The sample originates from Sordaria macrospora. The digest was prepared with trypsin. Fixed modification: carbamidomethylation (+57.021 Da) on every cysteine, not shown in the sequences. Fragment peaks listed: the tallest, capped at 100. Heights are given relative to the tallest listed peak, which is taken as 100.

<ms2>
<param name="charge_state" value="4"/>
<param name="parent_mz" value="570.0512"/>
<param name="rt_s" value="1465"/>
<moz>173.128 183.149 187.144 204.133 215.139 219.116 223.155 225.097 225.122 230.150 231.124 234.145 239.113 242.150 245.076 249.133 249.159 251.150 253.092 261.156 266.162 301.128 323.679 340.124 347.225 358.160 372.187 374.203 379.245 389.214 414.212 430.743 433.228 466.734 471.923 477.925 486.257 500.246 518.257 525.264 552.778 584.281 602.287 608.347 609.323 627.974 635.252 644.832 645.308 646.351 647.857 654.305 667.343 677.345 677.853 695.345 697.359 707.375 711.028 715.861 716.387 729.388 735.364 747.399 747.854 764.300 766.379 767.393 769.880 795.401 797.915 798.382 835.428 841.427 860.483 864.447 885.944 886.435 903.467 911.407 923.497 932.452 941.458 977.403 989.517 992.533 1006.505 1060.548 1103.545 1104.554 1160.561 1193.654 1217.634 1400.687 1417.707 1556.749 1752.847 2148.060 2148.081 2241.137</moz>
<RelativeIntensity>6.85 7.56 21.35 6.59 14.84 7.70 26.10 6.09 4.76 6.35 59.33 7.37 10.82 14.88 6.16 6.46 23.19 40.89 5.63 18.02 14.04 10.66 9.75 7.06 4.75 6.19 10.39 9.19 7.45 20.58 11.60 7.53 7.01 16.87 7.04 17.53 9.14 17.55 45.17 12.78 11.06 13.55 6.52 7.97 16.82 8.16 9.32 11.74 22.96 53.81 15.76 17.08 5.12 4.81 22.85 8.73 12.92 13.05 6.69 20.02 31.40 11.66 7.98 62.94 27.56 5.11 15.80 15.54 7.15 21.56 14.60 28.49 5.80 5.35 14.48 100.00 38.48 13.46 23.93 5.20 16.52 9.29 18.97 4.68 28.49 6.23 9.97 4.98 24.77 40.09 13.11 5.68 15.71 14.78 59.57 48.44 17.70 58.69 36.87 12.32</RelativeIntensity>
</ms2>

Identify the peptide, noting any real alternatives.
{"KHLQTLSDHIDEITKEQGGK": "high"}

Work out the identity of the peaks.
187.144: TL-CO internal; 204.133: y2; 215.139: TL internal; 223.155: HL-CO internal; 225.097: DH-CO internal; 230.150: TK internal; 242.150: LQ internal; 245.076: DE internal; 249.133: b2-NH3; 251.150: HL internal; 253.092: DH internal; 261.156: y3; 266.162: b2; 323.679: y6++; 340.124: SDH internal; 358.160: IDE internal; 372.187: y4-NH3; 374.203: y7++; 379.245: b3; 389.214: y4; 430.743: y8++; 486.257: y9-H2O++; 500.246: y5-H2O; 518.257: y5; 552.778: y10++; 608.347: b5; 609.323: y11++; 644.832: b11++; 646.351: y6; 677.853: y12++; 711.028: b19+++; 729.388: y7-H2O; 735.364: y13++; 747.399: y7; 769.880: y14-H2O++; 835.428: y15++; 860.483: y8; 885.944: y16++; 923.497: b8; 941.458: y17-NH3++; 989.517: y9; 1006.505: y18++; 1060.548: b9; 1104.554: y10; 1217.634: y11; 1400.687: b12-NH3; 1417.707: b12; 1556.749: y14; 1752.847: y16-H2O

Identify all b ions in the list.
b2, b3, b5, b8, b9, b11, b12 and b19.

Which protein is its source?
ATPase inhibitor, mitochondrial (SMACR_00626, A0A8S8ZYI3), residues 74 to 93.